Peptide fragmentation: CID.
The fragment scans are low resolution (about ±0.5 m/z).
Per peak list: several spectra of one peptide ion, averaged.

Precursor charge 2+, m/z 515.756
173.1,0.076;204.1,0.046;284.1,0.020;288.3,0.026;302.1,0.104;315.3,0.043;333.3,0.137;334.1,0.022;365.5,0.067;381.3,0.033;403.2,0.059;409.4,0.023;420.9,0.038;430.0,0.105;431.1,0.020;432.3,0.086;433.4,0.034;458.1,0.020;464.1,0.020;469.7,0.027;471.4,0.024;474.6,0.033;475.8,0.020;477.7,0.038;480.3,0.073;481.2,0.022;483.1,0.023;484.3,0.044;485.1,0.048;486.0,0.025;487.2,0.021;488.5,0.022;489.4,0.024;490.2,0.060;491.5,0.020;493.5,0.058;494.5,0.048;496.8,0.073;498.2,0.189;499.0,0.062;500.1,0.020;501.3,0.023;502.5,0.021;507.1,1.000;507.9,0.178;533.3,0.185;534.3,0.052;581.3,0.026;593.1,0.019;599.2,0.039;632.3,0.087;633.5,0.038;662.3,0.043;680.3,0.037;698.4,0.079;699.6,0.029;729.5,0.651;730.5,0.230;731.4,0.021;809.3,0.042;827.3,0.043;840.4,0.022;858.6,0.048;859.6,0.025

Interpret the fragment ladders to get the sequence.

The precursor at m/z 515.756 with charge 2+ has a neutral mass of 1029.497 Da.

Series: y; read from: C-terminus; start: water plus a proton (19.018):
y2 204.1: +185.1 = a gap, perhaps A + N, or G + K/Q
y3 333.3: +129.2 = E
y4 432.3: +99.0 = V
y5 533.3: +101.0 = T
y6 632.3: +99.0 = V
y7 729.5: +97.2 = P
Remainder from the last y ion to MH+: 301.0 = a gap, perhaps D + W

In the b series, reading runs from the N-terminus and begins at a proton (1.007):
b2 173.1: +172.1 = a gap, perhaps A + T, or D + G
b3 302.1: +129.0 = E
b5 498.2: +196.1 = a gap, perhaps P + V
b7 698.4: +200.2 = a gap, perhaps A + E, or C + P, or L/I + S, or T + V
From the last b ion up to MH+ less water: 314.1 = a gap, perhaps K/Q + W

That gives (172.1 Da)EPVTVE(185.1 Da); these steps do not settle the rest.

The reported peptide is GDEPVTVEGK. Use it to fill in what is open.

GD weighs 172.048, for the gap of 172.1.
GK weighs 185.116, for the gap of 185.1.
Its calculated mass is 1029.498 Da, and the precursor gives 1029.497.

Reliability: 99%
Fragment assignments: 204.1 (y2), 333.3 (y3), 432.3 (y4), 533.3 (y5), 632.3 (y6), 729.5 (y7), 430.0 (y8^2), 173.1 (b2), 302.1 (b3), 498.2 (b5), 698.4 (b7), 315.3 (y3-H2O), 284.1 (b3-H2O), 480.3 (b5-H2O), 581.3 (b6-H2O), 680.3 (b7-H2O), 507.1 (p-H2O^2), 433.4 (y4 iso1), 481.2 (b5-H2O iso1), 534.3 (y5 iso1), 699.6 (b7 iso1), 730.5 (y7 iso1)